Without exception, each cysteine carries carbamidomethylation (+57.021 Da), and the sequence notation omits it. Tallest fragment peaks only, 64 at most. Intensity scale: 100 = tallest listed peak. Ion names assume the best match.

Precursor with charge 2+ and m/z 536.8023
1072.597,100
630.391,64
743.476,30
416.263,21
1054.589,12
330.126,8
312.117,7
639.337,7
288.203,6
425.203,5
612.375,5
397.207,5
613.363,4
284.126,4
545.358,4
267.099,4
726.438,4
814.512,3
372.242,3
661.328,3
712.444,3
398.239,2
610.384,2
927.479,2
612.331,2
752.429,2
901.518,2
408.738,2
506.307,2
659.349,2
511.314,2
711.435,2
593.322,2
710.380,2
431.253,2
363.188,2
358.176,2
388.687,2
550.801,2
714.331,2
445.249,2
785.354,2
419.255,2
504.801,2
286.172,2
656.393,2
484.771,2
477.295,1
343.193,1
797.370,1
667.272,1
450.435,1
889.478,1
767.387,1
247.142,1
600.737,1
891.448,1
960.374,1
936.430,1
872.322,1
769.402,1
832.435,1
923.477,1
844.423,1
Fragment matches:
y2 +LR 288.203
y3 +Q 416.263
y4 +K[+86.0368] 630.391
y5 +I 743.476
y5^2+ 372.242
y6 +A 814.512
b3 +EEA 330.126
y4-NH3 613.363
b3-H2O 312.117
b4-H2O 425.203
b5-H2O 639.337
b6-H2O 767.387
p 1072.597
Sequence: EEAIK[+86.0368]QLR (fairly confident)
Calculated mass: 1071.5924 Da
Intensity explained: 70%
Backbone bonds with an ion: 5 of 7
Residues the ladder does not order: L7-R8

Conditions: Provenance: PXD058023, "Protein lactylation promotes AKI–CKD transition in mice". Sample organism: Mus musculus. Recorded for this sample: material: kidney. Protein digestion was performed with trypsin. MS instrument: timsTOF Pro. Processing: isotope clusters collapsed and converted to charge 1; other peaks left as measured.